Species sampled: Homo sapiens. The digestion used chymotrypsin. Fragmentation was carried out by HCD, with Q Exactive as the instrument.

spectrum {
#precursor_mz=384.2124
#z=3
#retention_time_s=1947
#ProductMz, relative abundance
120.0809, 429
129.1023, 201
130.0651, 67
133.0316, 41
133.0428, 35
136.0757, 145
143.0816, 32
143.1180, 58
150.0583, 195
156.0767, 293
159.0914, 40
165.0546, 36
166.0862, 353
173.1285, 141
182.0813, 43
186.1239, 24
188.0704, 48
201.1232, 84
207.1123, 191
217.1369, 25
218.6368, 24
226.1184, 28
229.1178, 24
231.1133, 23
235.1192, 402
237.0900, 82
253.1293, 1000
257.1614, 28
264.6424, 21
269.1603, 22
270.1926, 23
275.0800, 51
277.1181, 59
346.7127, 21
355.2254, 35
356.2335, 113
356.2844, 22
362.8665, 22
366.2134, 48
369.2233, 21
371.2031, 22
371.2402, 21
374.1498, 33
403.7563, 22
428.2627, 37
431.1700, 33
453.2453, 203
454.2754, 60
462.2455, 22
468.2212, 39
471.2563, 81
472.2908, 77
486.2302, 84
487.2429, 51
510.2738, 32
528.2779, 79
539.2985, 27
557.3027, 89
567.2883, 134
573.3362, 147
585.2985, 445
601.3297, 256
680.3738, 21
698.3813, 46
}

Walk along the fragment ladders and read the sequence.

The precursor at m/z 384.2124, charge 3+, has a neutral mass of 1149.615 Da.

y ladder (C-terminus first), start = water + proton (19.018):
y1 156.0767: +137.0589 = H
y2 253.1293: +97.0526 = P
y3 366.2134: +113.0841 = L/I
y4 453.2453: +87.0319 = S
y(n) 680.3738: +227.1285 = a gap that may be A + R, or L/I + N, or Q + V (this step gives no order)
What is left from the last y ion to MH+: 470.25 = residues not identified by this step

b ions, from the N-terminus, starting at a proton (1.007):
b2 186.1239: +185.1166 = a gap that may be G + K (this step gives no order)
b3 257.1614: +71.0375 = A
b5 471.2563: +214.0949 = a gap that may be D + V (this step gives no order)
b6 528.2779: +57.0216 = G
b7 585.2985: +57.0206 = G
b8 698.3813: +113.0828 = L/I

What the steps support is (185.1166 Da)A(214.0949 Da)GGLSLPH; they leave the rest open. I and L are not distinguished.

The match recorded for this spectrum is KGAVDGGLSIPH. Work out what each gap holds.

KG weighs 185.116, for the gap of 185.1166.
VD weighs 214.095, for the gap of 214.0949.
The peptide's calculated mass is 1149.614 Da.

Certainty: 0.99
Fragment ions:
156.0767 y1
253.1293 y2
366.2134 y3
453.2453 y4
680.3738 y7
186.1239 b2
257.1614 b3
471.2563 b5
528.2779 b6
264.6424 b6^2
585.2985 b7
698.3813 b8
235.1192 y2-18
120.0809 b3-18^2
567.2883 b7-18
557.3027 a7
173.1285 internal LS-28
201.1232 internal LS